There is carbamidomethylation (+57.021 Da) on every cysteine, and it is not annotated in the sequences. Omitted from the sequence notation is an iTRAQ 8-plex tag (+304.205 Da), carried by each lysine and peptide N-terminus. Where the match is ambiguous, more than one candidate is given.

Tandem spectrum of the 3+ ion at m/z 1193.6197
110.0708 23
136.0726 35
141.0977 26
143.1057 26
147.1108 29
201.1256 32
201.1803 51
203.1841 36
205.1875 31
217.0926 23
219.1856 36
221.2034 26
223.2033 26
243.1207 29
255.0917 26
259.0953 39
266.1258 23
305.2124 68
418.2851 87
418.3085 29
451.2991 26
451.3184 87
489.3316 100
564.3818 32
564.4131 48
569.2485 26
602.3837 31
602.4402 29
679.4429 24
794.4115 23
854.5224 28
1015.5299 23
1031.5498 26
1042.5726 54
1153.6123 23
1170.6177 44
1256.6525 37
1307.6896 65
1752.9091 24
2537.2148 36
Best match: IALHDCLETIDESLDELHQAYEDIK (0.90)
Mods: only the fixed ones
Calculated mass: 3577.8072 Da
Precursor error: +8.4 ppm
Backbone bonds with an ion: 7 of 24
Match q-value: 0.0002
Order not shown by the fragments: I1-A2, L3-E8, T9-L17, A20-D23
Assignments: 489.3316 (b2) | 451.3184 (y1) | 305.2124 (tag ion) | 1307.6896 (y8) | 1042.5726 (y6) | 564.4131 (y2) | 1170.6177 (y7) | 1256.6525 (b8) | 2537.2148 (b19) | 110.0708 (Imm-H) | 1153.6123 (y7-NH3)

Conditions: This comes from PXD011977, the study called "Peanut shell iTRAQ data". Origin (species): Arachis hypogaea. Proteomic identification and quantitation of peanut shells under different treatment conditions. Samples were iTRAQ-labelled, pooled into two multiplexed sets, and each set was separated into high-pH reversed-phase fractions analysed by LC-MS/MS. Conditions of this sample: run type: fraction series; material: shell; extract: high-pH reversed-phase peptide fraction; itraq channels: mixed treatment conditions. Protease: trypsin. The peptides were measured on TripleTOF 5600.